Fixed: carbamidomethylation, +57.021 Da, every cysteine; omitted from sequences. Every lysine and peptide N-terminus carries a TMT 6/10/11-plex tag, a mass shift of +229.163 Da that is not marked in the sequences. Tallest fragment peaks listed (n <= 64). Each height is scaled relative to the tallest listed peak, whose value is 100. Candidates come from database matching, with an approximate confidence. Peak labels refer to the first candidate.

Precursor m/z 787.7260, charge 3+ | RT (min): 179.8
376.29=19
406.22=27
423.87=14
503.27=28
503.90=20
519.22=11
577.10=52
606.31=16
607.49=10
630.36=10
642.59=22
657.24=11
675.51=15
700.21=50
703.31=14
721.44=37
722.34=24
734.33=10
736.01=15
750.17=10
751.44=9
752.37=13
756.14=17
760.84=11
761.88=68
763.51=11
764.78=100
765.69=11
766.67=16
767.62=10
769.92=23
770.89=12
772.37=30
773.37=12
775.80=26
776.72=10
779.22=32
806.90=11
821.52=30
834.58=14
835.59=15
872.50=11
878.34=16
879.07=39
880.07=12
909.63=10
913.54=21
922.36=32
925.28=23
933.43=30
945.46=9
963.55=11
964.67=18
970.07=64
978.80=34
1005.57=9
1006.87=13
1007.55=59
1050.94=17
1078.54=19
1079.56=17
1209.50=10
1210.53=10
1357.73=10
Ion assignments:
406.22 y4
503.27 b7++
519.22 y5
577.10 b8++
606.31 y6
642.59 b9++
700.21 b10++
703.31 y7-H2O
721.44 y7
751.44 a5
764.78 b11++
779.22 b5
834.58 y8
878.34 b13++
922.36 b14++
933.43 y17++
963.55 y9
978.80 b15++
1005.57 b7
1006.87 b16++
1050.94 b17++
1078.54 y10
1209.50 y11
Best hit: EHAPS[Formyl]IIFMDEIDSIGSSR
Probability: 0.35
Neutral mass: 2360.156 Da

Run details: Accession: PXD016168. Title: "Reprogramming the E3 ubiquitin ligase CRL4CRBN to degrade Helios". The analysed material came from Homo sapiens. The sample: run type: fraction series; strain: Jurkat; material: cells; health: T-cell acute lymphoblastic leukemia cell line; time: 4 hours; tmt channels: vehicle (DMSO) x3, ALV1 1 µM, ALV2 1 µM; fraction: 23. The sample was digested using trypsin. Fragmentation was carried out by CID, with Orbitrap Fusion Lumos as the instrument. Low-resolution MS/MS; allow 0.5 m/z on fragment masses.